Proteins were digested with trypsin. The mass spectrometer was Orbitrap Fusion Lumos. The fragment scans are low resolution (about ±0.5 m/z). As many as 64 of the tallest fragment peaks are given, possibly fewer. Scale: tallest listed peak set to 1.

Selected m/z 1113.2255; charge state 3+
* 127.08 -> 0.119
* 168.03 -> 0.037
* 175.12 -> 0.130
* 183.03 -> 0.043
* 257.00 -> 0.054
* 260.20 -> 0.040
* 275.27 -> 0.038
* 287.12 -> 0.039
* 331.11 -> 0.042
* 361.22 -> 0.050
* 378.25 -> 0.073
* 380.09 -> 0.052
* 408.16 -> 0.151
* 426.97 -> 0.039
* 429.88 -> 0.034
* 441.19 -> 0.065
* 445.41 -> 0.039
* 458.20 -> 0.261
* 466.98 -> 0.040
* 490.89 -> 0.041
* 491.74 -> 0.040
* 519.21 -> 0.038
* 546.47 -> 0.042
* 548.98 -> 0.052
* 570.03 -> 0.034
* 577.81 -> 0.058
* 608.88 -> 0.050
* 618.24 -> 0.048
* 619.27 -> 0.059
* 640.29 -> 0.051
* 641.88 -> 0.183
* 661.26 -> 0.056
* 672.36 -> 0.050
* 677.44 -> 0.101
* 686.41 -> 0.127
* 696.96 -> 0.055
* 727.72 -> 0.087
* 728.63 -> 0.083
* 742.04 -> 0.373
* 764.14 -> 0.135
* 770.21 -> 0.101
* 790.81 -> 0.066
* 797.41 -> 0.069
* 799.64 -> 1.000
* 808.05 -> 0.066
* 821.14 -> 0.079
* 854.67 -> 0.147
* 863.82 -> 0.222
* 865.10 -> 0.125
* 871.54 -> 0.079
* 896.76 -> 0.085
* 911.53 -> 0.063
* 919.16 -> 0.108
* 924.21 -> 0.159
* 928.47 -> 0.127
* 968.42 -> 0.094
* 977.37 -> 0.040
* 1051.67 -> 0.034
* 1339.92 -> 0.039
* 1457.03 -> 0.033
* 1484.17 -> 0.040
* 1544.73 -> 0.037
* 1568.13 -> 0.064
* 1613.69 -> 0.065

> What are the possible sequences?
GPPRPRPAPAVGEAEDKENQQATSGPNQPSVR
Match confidence: 99%

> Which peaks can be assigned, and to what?
  127.08 a2
  175.12 y1
  331.11 b6^2
  361.22 y3
  408.16 b4
  441.19 y4-NH3
  458.20 y4
  548.98 b11^2
  641.88 b13^2
  661.26 b6
  677.44 b14^2
  686.41 y19^3
  742.04 b15^2
  797.41 y7
  799.64 b16^2
  854.67 b17-H2O^2 or y8
  863.82 b17^2
  919.16 b18-H2O^2
  928.47 y17^2 or b18^2

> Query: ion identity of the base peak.
For m/z 799.64, the assignment is b16^2: the first 16 residues (GPPRPRPAPAVGEAED), charge 2+.

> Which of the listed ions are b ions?
b4, b6, b11, b13, b14, b15, b16 and b17.

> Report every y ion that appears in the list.
y1, y3, y4, y7 and y19.

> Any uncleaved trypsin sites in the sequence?
n = 1; after K17.